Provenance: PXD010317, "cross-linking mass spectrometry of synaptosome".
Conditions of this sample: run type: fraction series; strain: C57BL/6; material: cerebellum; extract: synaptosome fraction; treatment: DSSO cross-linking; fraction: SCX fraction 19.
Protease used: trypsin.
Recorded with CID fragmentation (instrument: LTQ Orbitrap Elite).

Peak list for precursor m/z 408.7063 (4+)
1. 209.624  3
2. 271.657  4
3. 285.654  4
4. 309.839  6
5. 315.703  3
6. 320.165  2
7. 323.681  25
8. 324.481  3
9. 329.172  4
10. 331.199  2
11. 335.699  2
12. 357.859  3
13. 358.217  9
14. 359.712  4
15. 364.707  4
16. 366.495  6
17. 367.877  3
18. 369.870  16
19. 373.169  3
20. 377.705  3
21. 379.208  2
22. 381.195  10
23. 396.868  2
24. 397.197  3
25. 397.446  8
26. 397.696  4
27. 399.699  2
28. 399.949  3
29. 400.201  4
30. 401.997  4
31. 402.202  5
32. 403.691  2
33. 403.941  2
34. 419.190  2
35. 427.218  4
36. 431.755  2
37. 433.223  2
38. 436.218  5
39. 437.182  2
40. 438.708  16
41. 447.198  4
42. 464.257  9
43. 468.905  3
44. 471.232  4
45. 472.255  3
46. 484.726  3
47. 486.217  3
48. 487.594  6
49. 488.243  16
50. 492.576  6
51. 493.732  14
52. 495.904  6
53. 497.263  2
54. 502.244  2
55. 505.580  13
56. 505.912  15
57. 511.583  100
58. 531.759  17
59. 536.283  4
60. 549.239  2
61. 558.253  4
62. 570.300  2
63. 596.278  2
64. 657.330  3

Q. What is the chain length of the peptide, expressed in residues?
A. 14 residues.

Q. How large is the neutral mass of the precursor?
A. The value is 1630.796 Da, the product of (m/z − 1.00728) and 4.

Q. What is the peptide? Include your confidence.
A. VGRQESVDDLDRDK (confidence 0.99)

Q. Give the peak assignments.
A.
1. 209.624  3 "y3(2+)"
2. 271.657  4 "n/a"
3. 285.654  4 "b5(2+)"
4. 309.839  6 "n/a"
5. 315.703  3 "n/a"
6. 320.165  2 "b6-H2O(2+)"
7. 323.681  25 "y5(2+)"
8. 324.481  3 "n/a"
9. 329.172  4 "b6(2+)"
10. 331.199  2 "n/a"
11. 335.699  2 "n/a"
12. 357.859  3 "n/a"
13. 358.217  9 "n/a"
14. 359.712  4 "n/a"
15. 364.707  4 "n/a"
16. 366.495  6 "n/a"
17. 367.877  3 "n/a"
18. 369.870  16 "n/a"
19. 373.169  3 "n/a"
20. 377.705  3 "n/a"
21. 379.208  2 "n/a"
22. 381.195  10 "y6(2+)"
23. 396.868  2 "n/a"
24. 397.197  3 "n/a"
25. 397.446  8 "n/a"
26. 397.696  4 "n/a"
27. 399.699  2 "n/a"
28. 399.949  3 "n/a"
29. 400.201  4 "n/a"
30. 401.997  4 "n/a"
31. 402.202  5 "n/a"
32. 403.691  2 "n/a"
33. 403.941  2 "n/a"
34. 419.190  2 "n/a"
35. 427.218  4 "n/a"
36. 431.755  2 "n/a"
37. 433.223  2 "n/a"
38. 436.218  5 "b8(2+)"
39. 437.182  2 "n/a"
40. 438.708  16 "y7(2+)"
41. 447.198  4 "n/a"
42. 464.257  9 "n/a"
43. 468.905  3 "n/a"
44. 471.232  4 "GRQE internal"
45. 472.255  3 "n/a"
46. 484.726  3 "b9-H2O(2+)"
47. 486.217  3 "n/a"
48. 487.594  6 "n/a"
49. 488.243  16 "y8(2+)"
50. 492.576  6 "y12(3+)"
51. 493.732  14 "b9(2+)"
52. 495.904  6 "b13(3+)"
53. 497.263  2 "n/a"
54. 502.244  2 "n/a"
55. 505.580  13 "n/a"
56. 505.912  15 "n/a"
57. 511.583  100 "y13(3+)"
58. 531.759  17 "y9(2+)"
59. 536.283  4 "n/a"
60. 549.239  2 "n/a"
61. 558.253  4 "n/a"
62. 570.300  2 "b5"
63. 596.278  2 "y10(2+)"
64. 657.330  3 "b6"